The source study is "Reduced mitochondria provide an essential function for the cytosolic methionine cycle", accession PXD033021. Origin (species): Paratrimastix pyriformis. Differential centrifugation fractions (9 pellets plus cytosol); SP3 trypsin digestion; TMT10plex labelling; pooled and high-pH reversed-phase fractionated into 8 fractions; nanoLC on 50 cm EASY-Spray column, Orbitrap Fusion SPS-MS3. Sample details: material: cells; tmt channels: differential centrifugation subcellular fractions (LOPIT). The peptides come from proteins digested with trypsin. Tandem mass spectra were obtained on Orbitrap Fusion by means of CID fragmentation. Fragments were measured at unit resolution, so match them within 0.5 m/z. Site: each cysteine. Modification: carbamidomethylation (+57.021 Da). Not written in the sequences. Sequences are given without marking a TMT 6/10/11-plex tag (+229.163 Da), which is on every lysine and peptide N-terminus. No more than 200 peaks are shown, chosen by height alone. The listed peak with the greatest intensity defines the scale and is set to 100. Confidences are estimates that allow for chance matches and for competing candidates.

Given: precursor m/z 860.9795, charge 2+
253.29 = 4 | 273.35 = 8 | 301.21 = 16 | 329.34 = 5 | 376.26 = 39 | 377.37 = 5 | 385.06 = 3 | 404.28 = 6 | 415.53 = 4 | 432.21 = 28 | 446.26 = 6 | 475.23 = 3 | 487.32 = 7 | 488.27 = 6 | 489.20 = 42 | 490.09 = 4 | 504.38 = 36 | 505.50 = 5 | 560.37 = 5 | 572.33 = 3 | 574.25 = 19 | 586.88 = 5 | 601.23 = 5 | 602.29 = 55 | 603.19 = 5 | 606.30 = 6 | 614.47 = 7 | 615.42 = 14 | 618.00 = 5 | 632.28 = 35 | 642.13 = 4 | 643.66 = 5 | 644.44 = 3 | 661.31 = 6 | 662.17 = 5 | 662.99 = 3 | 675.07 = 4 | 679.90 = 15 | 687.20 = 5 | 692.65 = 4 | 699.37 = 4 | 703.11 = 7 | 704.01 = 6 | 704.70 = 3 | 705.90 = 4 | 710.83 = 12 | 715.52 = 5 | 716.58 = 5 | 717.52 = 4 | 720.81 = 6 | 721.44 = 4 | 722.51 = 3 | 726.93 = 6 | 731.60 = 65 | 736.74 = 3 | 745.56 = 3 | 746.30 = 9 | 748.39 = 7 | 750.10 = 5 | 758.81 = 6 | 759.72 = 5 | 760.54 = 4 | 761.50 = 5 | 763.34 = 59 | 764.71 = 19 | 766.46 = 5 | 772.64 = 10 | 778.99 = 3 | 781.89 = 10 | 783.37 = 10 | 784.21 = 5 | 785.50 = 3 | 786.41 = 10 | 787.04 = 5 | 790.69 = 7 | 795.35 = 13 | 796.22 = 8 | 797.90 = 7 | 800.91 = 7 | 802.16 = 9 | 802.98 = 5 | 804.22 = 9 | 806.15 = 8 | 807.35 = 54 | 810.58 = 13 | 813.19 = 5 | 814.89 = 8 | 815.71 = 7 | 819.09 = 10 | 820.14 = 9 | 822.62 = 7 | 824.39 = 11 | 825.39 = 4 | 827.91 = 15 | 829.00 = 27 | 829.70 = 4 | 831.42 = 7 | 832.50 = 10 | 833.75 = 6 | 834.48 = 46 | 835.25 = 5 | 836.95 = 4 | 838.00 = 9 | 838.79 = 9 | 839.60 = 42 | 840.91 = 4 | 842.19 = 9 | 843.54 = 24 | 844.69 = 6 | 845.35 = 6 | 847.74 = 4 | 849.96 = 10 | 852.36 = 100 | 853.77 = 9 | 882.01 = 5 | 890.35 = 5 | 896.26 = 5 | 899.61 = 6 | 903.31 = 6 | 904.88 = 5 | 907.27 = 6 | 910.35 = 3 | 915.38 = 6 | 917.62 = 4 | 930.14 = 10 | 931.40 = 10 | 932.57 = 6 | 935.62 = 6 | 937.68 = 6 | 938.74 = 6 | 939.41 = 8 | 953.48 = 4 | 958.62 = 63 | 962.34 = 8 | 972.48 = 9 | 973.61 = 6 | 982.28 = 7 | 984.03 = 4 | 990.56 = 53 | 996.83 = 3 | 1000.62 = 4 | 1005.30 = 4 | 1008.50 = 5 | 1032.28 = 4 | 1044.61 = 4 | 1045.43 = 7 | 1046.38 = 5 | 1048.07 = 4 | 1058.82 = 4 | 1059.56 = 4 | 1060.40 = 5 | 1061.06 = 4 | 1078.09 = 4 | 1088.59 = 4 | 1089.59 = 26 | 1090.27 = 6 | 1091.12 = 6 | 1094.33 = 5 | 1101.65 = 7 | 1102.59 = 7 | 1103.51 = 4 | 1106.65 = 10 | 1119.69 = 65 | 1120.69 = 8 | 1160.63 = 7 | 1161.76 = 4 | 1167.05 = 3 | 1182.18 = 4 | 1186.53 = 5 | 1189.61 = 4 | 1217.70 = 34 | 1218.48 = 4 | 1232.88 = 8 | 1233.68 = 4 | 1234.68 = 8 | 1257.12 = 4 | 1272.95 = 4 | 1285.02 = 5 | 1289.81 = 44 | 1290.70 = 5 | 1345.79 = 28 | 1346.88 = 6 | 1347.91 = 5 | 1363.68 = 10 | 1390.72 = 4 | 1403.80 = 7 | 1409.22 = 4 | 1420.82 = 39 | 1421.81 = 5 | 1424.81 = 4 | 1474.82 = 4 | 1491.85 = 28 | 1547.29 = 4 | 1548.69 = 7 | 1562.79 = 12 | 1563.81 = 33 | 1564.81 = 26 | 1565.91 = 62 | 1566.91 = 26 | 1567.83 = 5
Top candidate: AMGIEQVMQQK (99%)
PTMs: only the fixed ones
Elemental formula: C68[13C]8H131N17[15N]2O21S2
Calculated monoisotopic mass: 1719.9417 Da
Precursor mass error: +1.6 ppm
Cleavages seen: 9 of 10
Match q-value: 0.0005
Neutral mass: 1719.944 Da
Residues whose order the peaks leave open: Q6-V7
Peaks accounted for:
376.26 → y1
504.38 → y2
632.28 → y3
763.34 → y4
990.56 → y6
1119.69 → y7
1232.88 → y8
1289.81 → y9
1420.82 → y10
710.83 → y10^2
301.21 → b1
432.21 → b2
489.20 → b3
602.29 → b4
731.60 → b5
958.62 → b7
1089.59 → b8
1217.70 → b9
1345.79 → b10
615.42 → y3-NH3
1101.65 → y7-H2O
273.35 → a1
404.28 → a2
852.36 → precursor-H2O^2
377.37 → y1 isotope
490.09 → b3 isotope
505.50 → y2 isotope
603.19 → b4 isotope
1120.69 → y7 isotope
1233.68 → y8 isotope
1290.70 → y9 isotope
1346.88 → b10 isotope
1421.81 → y10 isotope